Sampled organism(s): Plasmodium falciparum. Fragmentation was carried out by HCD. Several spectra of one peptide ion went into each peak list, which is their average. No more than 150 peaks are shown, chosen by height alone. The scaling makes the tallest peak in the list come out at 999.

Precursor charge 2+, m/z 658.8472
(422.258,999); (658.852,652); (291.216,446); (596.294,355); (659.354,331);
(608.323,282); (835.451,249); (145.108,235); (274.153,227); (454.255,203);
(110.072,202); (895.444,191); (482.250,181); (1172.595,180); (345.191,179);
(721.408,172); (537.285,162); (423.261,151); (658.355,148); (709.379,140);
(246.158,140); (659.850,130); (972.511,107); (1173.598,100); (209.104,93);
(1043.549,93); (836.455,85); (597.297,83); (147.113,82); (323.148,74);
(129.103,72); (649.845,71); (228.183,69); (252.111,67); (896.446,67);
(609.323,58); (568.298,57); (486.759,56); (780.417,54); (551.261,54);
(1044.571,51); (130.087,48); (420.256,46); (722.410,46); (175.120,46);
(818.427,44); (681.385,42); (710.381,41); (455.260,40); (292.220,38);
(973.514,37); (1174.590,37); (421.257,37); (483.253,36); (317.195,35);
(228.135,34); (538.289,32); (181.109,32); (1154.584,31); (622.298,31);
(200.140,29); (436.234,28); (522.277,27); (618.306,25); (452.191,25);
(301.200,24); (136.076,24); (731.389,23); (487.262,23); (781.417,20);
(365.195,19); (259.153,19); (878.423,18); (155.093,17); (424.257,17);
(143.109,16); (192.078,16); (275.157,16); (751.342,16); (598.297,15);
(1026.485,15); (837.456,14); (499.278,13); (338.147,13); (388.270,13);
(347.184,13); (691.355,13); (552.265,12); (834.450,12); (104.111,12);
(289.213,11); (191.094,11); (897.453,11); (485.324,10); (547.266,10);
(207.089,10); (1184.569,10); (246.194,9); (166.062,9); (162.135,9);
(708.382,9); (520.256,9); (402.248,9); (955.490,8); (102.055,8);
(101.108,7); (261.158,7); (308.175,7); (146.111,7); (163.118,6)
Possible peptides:
#1 [+144.1021]-EAHNIADMK[+144.1021] (99%)
PTMs: an iTRAQ 4-plex tag on the N-terminus and an iTRAQ 4-plex tag on K9
Elemental formula: C50[13C]6H93N15[15N]2O17S
Calculated mass: 1315.6798 Da
Matched intensity: 83%
Peak identities:
y1: 291.22
y2: 422.26
y3: 537.29
y4: 608.32
y5: 721.41
y6: 835.45
y7: 972.51
y7^2: 486.76
y8: 1043.55
y8^2: 522.28
b1: 274.15
b2: 345.19
b3: 482.25
b4: 596.29
b5: 709.38
b6: 780.42
b7: 895.44
b8: 1026.49
y3-NH3: 520.26
y6-NH3: 818.43
y7-NH3: 955.49
b7-NH3: 878.42
a1: 246.16
a2: 317.20
a3: 454.26
a4: 568.30
a5: 681.39
precursor-H2O^2: 649.85
precursor^2: 658.85
internal AH-CO: 181.11
internal NI-CO: 200.14
internal AH: 209.10
internal NI: 228.14
internal HN: 252.11
internal AHN: 323.15
internal HNI: 365.20
internal AHNI: 436.23
E immonium: 102.06
H immonium: 110.07
intact tag: 145.11
intact tag iso1: 146.11
b1 iso1: 275.16
y1 iso1: 292.22
y2 iso1: 423.26
y2 iso2: 424.26
a3 iso1: 455.26
b3 iso1: 483.25
y7^2 iso1: 487.26
y3 iso1: 538.29
b4 iso1: 597.30
b4 iso2: 598.30
y4 iso1: 609.32
precursor^2 iso1: 659.35
precursor^2 iso2: 659.85
b5 iso1: 710.38
y5 iso1: 722.41
b6 iso1: 781.42
y6 iso1: 836.46
y6 iso2: 837.46
b7 iso1: 896.45
b7 iso2: 897.45
y7 iso1: 973.51